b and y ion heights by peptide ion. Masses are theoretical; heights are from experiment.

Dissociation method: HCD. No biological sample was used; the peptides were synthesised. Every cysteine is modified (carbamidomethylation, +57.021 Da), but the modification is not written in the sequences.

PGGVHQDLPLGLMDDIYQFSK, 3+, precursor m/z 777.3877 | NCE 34
[147.113] 163 "y1"
[155.081] 66 "b2"
[212.103] 74 "b3"
[234.145] 123 "y2"
[311.171] 73 "b4"
[346.162] 371 "b7^2"
[381.213] 327 "y3"
[402.704] 338 "b8^2"
[448.230] 150 "b5"
[451.230] 311 "b9^2"
[507.772] 67 "b10^2"
[509.272] 195 "y4"
[536.283] 326 "b11^2"
[576.289] 117 "b6"
[592.825] 64 "b12^2"
[672.335] 454 "y5"
[691.316] 441 "b7"
[785.419] 214 "y6"
[804.400] 1000 "b8"
[900.446] 240 "y7"
[901.453] 132 "b9"
[1014.537] 102 "b10"
[1015.473] 513 "y8"
[1071.558] 588 "b11"
[1146.514] 427 "y9"
[1184.642] 170 "b12"
[1259.598] 61 "y10"
[1316.619] 318 "y11"
[1429.703] 60 "y12"
[1430.710] 89 "b14"

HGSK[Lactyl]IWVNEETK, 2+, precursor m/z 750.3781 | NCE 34
[147.113] 771 "y1"
[195.088] 1000 "b2"
[248.160] 714 "y2"
[282.120] 157 "b3"
[377.203] 171 "y3"
[391.203] 202 "b6^2"
[482.236] 437 "b4"
[562.280] 178 "b9^2"
[595.320] 838 "b5"
[620.289] 567 "y5"
[719.357] 458 "y6"
[781.399] 540 "b6"
[880.468] 406 "b7"
[905.436] 493 "y7"
[1018.520] 265 "y8"
[1123.553] 212 "b9"
[1252.596] 234 "b10"
[1305.668] 270 "y10"
[1362.690] 312 "y11"

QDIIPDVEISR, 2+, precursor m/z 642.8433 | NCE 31
[175.119] 143 "y1"
[244.093] 357 "b2"
[262.151] 25 "y2"
[357.177] 443 "b3"
[375.235] 43 "y3"
[408.217] 127 "y7^2"
[464.759] 8 "y8^2"
[470.261] 36 "b4"
[504.278] 33 "y4"
[521.301] 13 "y9^2"
[603.346] 157 "y5"
[718.373] 39 "y6"
[815.426] 1000 "y7"
[928.510] 124 "y8"
[1023.536] 1 "b9"
[1041.594] 93 "y9"
[1156.621] 13 "y10"

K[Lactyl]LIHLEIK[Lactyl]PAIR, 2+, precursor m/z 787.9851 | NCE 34
[175.119] 254 "y1"
[288.203] 24 "y2"
[314.207] 403 "b2"
[359.240] 17 "y3"
[385.250] 29 "y6^2"
[427.292] 232 "b3"
[456.293] 290 "y4"
[564.350] 271 "b4"
[574.843] 596 "y9^2"
[631.385] 107 "y10^2"
[656.409] 202 "y5"
[677.434] 136 "b5"
[687.927] 19 "y11^2"
[769.493] 323 "y6"
[806.477] 157 "b6"
[898.536] 883 "y7"
[919.561] 82 "b7"
[1011.620] 1000 "y8"
[1119.677] 105 "b8"
[1148.679] 716 "y9"
[1261.763] 270 "y10"
[1287.767] 14 "b10"
[1374.847] 26 "y11"
[1400.851] 11 "b11"